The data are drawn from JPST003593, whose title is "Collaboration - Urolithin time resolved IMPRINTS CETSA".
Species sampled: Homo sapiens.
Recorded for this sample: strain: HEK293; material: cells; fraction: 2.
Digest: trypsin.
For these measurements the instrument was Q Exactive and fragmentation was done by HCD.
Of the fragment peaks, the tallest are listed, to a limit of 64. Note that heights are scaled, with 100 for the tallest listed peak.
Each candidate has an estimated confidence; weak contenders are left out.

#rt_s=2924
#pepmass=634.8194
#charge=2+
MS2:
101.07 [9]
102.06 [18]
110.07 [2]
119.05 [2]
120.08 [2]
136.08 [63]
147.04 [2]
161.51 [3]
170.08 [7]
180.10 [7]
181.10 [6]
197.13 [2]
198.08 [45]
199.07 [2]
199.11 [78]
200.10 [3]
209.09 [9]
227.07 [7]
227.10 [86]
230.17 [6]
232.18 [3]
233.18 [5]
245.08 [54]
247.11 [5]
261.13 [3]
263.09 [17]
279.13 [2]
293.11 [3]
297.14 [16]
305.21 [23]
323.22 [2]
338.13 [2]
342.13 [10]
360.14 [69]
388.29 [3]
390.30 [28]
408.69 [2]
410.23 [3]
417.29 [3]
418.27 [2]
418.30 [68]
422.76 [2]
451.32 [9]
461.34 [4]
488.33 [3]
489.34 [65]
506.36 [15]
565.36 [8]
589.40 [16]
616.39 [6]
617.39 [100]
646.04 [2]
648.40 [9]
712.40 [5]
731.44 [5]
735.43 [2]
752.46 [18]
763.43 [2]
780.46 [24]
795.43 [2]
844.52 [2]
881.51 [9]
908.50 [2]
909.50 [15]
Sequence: (tmtpro)-LAQYEPED
Estimated confidence: 95%
Next best: none
Modifications: a TMTpro tag on the N-terminus
Elemental formula: C50[13C]7H86N10[15N]2O20
Theoretical neutral mass: 1267.6257 Da
Mass error: -1.1 ppm
Bond coverage: 6 of 7
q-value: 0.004
Protein's organism: Homo sapiens
Precursor neutral mass: 1267.624 Da
Peaks accounted for: 263.09 is y2 | 360.14 is y3 | 418.30 is b1 | 489.34 is b2 | 617.39 is b3 | 780.46 is b4 | 909.50 is b5 | 245.08 is y2-H2O | 342.13 is y3-H2O | 763.43 is b4-NH3 | 390.30 is a1 | 461.34 is a2 | 589.40 is a3 | 752.46 is a4 | 881.51 is a5 | 199.11 is internal-EP-CO | 200.10 is internal-AQ | 209.09 is internal-EP-H2O | 227.10 is internal-EP | 293.11 is internal-YE | 101.07 is immonium Q | 102.06 is immonium E | 136.08 is immonium Y | 305.21 is intact tag